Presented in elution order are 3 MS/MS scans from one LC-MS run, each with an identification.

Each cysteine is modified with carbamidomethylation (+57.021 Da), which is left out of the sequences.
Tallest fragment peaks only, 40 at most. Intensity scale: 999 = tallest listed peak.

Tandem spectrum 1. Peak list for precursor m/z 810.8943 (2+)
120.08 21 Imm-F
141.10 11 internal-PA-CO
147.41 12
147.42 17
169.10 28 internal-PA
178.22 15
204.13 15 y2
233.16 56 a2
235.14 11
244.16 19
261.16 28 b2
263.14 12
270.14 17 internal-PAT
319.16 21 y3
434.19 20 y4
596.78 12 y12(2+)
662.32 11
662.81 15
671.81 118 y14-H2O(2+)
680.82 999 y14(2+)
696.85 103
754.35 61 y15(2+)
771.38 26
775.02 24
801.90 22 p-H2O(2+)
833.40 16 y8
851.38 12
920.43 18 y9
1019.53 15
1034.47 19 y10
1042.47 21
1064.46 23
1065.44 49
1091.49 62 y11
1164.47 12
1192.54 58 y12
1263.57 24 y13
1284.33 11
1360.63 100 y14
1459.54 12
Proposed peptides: {"LFPATGNSTNLADDGK": "99%"}
Error: -3.1 ppm; Cleavages seen: 11 of 15; Precursor neutral mass: 1619.774 Da

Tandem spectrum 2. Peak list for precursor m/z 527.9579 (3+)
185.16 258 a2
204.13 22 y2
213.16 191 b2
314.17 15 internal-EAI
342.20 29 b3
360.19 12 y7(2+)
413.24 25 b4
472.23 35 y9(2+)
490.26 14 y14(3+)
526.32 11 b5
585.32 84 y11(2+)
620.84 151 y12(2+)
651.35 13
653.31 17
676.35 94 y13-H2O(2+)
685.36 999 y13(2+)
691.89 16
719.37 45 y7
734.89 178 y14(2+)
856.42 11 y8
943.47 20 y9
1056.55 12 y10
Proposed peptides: {"IVEAILSHPAFAEGK": "99%"}
Error: -2.8 ppm; Cleavages seen: 9 of 14; Precursor neutral mass: 1580.852 Da

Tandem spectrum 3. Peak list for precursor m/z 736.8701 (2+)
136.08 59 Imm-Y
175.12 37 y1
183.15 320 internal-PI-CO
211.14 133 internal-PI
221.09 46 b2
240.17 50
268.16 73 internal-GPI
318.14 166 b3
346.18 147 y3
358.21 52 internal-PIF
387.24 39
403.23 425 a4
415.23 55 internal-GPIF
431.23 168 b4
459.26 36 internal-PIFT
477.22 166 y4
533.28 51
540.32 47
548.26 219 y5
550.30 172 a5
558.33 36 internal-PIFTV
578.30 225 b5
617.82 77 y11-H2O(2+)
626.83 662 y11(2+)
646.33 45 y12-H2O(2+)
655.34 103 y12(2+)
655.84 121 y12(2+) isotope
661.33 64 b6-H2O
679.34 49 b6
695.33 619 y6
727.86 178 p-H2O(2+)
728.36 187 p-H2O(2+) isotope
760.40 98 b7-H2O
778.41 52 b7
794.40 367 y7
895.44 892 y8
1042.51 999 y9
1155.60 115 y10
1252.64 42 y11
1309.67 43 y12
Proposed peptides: {"YGPIFTVFAMGNR": "99%"}
Error: -1.7 ppm; Cleavages seen: 11 of 12; Precursor neutral mass: 1471.726 Da

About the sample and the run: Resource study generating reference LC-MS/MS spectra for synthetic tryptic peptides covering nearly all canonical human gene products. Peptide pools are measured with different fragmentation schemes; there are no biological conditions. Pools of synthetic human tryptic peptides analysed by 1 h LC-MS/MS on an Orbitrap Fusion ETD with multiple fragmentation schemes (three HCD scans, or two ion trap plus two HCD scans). Recorded for this sample: run type: standard. Fragmented using HCD. These are synthetic peptides, not a digest.